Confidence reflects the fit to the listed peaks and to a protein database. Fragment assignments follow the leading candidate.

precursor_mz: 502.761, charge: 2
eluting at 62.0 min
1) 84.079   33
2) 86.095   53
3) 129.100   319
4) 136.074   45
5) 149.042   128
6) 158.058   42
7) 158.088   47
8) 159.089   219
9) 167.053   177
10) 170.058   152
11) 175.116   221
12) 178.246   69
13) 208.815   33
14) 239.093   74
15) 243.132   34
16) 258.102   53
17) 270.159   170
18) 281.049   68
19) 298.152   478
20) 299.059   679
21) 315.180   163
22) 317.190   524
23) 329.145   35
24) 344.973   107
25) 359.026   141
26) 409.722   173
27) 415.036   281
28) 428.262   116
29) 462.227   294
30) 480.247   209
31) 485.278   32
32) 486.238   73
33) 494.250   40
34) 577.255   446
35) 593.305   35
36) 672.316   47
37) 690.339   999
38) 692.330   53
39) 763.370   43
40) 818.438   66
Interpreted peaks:
- y1, 175.116
- y4, 462.227
- y5, 577.255
- y6, 690.339
- y7, 818.438
- y7++, 409.722
- b2, 315.180
- b3, 428.262
- b2-NH3, 298.152
- precursor-NH3++, 494.250
- imm K-NH3, 84.079
- imm L/I, 86.095
- imm W, 159.089
Best hit: WKIDGTER
Estimated confidence: 0.99
Other contenders: nothing close
Formula: C44H69N13O14; Intensity explained: 47%; Bond coverage: 5 of 7; Stretches of unproven order: G5-E7

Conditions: Proteolysis was carried out with trypsin. The spectra were recorded with HCD fragmentation.